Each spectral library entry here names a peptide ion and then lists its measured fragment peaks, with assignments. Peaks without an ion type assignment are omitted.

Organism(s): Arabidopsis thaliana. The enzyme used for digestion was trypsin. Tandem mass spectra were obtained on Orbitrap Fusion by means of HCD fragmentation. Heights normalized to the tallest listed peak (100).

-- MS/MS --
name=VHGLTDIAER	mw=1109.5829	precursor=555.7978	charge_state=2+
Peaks
(86.097, 12) "imm. L/I"
(110.073, 51) "imm. H"
(175.122, 20) "y1"
(209.142, 30) "a2"
(237.138, 100) "b2"
(294.161, 28) "b3"
(407.247, 5) "b4"
(488.290, 26) "y4"
(506.273, 22) "y9 2+"
(603.313, 9) "y5"
(704.371, 20) "y6"
(817.452, 8) "y7"
(874.477, 67) "y8"
How sure: 99%